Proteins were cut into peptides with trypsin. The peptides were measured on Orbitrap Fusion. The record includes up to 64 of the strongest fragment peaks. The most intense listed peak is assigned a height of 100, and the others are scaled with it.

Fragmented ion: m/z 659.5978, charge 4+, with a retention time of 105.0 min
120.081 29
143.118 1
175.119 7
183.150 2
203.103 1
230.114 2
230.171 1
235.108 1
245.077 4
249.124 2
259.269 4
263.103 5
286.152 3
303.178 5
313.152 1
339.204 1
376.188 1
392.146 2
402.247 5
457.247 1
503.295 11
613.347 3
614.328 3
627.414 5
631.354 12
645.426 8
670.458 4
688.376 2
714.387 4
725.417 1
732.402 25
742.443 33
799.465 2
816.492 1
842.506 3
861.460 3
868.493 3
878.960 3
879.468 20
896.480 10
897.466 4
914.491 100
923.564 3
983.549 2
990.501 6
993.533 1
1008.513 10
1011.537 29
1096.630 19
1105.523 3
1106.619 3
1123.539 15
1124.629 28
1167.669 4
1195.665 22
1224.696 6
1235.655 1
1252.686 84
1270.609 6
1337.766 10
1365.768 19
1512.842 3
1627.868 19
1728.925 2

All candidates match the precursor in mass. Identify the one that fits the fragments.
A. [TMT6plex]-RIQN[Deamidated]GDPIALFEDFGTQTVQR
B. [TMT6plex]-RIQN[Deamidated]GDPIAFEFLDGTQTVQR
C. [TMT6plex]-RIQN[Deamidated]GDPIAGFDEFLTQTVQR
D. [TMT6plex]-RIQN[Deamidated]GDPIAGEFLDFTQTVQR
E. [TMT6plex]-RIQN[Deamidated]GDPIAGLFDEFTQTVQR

E. Per candidate, the matched b and y ions number 14 for A, 14 for B, 15 for C, 17 for D and 22 for E.

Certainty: high, 99%
Marked peaks: 175.119 y(1), 303.178 y(2), 402.247 y(3), 503.295 y(4), 631.354 y(5), 732.402 y(6), 879.468 y(7), 1008.513 y(8), 1123.539 y(9), 1270.609 y(10), 627.414 b(3), 742.443 b(4), 799.465 b(5), 914.491 b(6), 1011.537 b(7), 1124.629 b(8), 1195.665 b(9), 1252.686 b(10), 1365.768 b(11), 1512.842 b(12), 1627.868 b(13), 878.960 b(14) 2+, 286.152 y(2)-NH3, 613.347 y(5)-H2O, 614.328 y(5)-NH3, 714.387 y(6)-H2O, 990.501 y(8)-H2O, 1105.523 y(9)-H2O, 725.417 b(4)-NH3, 896.480 b(6)-H2O, 897.466 b(6)-NH3, 993.533 b(7)-H2O, 1106.619 b(8)-H2O, 1235.655 b(10)-NH3, 983.549 a(7), 1096.630 a(8), 1167.669 a(9), 1224.696 a(10), 230.114 int(TQ), 235.108 int(FD-CO), 245.077 int(DE), 249.124 int(FT), 263.103 int(FD), 339.204 int(PIAG), 376.188 int(LFD), 392.146 int(FDE), 120.081 imm(F), 230.171 whole tag